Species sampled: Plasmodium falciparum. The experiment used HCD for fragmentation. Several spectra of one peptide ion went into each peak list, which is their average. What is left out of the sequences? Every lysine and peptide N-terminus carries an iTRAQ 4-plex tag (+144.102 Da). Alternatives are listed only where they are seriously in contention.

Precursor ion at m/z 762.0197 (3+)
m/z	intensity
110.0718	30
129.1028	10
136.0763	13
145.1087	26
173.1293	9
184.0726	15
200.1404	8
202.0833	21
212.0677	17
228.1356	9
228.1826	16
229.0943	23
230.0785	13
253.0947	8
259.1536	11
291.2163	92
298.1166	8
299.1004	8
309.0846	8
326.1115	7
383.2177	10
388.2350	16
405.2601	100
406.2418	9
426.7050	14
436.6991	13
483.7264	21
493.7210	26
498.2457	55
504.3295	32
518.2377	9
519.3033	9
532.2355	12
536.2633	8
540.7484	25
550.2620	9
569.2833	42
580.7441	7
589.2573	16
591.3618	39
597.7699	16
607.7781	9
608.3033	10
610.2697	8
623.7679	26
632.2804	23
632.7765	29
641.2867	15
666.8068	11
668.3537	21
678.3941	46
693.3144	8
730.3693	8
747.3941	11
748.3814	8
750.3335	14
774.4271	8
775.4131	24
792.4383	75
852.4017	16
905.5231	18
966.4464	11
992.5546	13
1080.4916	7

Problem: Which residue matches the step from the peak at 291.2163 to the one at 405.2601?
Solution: Spacing 114.0438 -> asparagine (N), residue mass 114.0429.

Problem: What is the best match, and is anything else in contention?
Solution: THDAVS(+79.97)DNNNSINSSVNK
How sure: near certain, 99%
Other contenders: none

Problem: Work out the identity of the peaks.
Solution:
291.2163,y(1)
405.2601,y(2)
504.3295,y(3)
591.3618,y(4)
678.3941,y(5)
792.4383,y(6)
905.5231,y(7)
992.5546,y(8)
383.2177,b(2)
498.2457,b(3)
569.2833,b(4)
668.3537,b(5)
388.2350,y(2)-NH3
774.4271,y(6)-H2O
775.4131,y(6)-NH3
852.4017,b(7)-H3PO4
426.7050,b(7)-H3PO4(2+)
966.4464,b(8)-H3PO4
483.7264,b(8)-H3PO4(2+)
1080.4916,b(9)-H3PO4
540.7484,b(9)-H3PO4(2+)
597.7699,b(10)-H3PO4(2+)
641.2867,b(11)-H3PO4(2+)
184.0726,int. NS-H2O
200.1404,int. IN-CO
202.0833,int. NS
228.1356,int. IN
229.0943,int. NN
230.0785,int. DN
253.0947,int. HD
110.0718,immonium H
145.1087,tag ion

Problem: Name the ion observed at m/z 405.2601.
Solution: That's y(2) at m/z 405.2601, in other words the last 2 residues (NK), charge 1+.

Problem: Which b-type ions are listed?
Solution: b2, b3, b4 and b5.